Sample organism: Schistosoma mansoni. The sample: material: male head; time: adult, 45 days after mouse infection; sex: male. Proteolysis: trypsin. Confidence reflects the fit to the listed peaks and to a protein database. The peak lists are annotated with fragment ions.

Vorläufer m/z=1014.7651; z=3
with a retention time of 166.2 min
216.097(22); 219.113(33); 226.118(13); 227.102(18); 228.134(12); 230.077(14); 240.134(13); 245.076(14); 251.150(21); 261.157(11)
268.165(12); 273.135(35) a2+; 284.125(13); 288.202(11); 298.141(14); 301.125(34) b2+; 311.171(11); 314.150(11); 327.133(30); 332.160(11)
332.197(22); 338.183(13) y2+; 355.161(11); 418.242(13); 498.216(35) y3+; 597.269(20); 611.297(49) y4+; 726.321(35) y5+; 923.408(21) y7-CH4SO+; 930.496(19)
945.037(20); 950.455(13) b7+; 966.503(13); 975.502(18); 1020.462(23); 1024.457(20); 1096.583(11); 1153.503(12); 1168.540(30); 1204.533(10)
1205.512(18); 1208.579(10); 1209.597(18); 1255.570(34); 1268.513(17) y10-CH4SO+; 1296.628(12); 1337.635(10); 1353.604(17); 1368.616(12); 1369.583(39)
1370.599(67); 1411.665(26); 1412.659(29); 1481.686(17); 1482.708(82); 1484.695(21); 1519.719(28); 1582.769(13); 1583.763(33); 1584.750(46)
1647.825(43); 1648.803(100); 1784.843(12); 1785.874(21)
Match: NWNWVLHLGSVDC(+57.02)EDETNM(+15.99)DLC(+57.02)YR (probable, 90%)
Modified residues: carbamidomethylation on C13, oxidation on M19 and carbamidomethylation on C22
Theoretical neutral mass: 3041.2742 Da
Precursor error: -0.2 ppm
Intensity explained: 17%
Organism: Schistosoma mansoni